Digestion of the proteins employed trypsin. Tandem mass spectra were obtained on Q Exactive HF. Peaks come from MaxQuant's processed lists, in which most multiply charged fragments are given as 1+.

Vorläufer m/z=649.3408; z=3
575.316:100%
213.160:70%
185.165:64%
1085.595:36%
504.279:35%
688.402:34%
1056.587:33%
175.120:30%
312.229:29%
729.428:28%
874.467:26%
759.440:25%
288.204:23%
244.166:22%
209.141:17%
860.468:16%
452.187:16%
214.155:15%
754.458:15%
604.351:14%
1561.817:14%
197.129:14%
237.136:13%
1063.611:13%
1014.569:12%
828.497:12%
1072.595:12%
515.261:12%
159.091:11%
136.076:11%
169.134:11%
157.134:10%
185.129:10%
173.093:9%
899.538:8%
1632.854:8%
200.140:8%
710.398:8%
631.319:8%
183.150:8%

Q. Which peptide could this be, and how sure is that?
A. VLVITDGGDTTDAIASELR - high

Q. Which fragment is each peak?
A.
y(1): 175.120
y(2): 288.204
y(4): 504.279
y(5): 575.316
y(6): 688.402
y(7): 759.440
y(8): 874.467
b(2): 213.160
b(3): 312.229
a(2): 185.165
internal AI-28: 157.134
internal AI: 185.129

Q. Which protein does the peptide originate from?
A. Secreted protein (SRIMR7_30095, A0ABY3Z7W2), residues 68 to 86.

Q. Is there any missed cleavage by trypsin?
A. Count: 0.

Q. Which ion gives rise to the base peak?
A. m/z 575.316 is assigned as y(5), that is, the last 5 residues (ASELR), charge 1+.

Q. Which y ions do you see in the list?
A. y1, y2, y4, y5, y6, y7 and y8.